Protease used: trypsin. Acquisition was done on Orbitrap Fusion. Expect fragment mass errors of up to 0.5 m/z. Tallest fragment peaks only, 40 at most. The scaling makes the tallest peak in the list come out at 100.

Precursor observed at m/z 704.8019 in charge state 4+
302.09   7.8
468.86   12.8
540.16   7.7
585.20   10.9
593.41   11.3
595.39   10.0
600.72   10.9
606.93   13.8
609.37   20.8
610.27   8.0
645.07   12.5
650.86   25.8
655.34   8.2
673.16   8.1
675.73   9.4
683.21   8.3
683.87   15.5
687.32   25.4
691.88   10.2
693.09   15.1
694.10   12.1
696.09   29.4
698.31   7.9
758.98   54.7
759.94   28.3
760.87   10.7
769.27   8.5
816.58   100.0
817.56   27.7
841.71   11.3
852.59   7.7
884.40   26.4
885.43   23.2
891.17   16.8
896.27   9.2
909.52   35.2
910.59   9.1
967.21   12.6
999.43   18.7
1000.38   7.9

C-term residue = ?
Lysine, symbol K.

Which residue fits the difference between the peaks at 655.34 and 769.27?
For a gap of 113.93, the match is asparagine (N), with residue mass 114.04.

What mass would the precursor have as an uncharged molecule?
2815.178 Da, from (m/z − 1.00728) × 4.

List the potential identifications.
SENVNHAHDNVWIDWDDNDTYEK (99%)

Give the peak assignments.
540.16  y4
655.34  y5
769.27  y6
884.40  y7
999.43  y8
593.41  y9^2
650.86  y10^2
609.37  b11^2
468.86  b12^3
758.98  b13^2
816.58  b14^2
909.52  b15^2
606.93  b15^3
967.21  b16^2
645.07  b16^3
698.31  y11-H2O^2
1000.38  y8 13C

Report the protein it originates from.
Heterokaryon incompatibility domain-containing protein (KP509_17G057800, A0A8T2SX82), residues 203 to 225.

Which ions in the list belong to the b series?
b11, b12, b13, b14, b15 and b16.

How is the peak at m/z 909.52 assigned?
For m/z 909.52, the assignment is b15^2: the first 15 residues (SENVNHAHDNVWIDW), charge 2+.

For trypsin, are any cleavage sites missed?
Missed cleavages: none.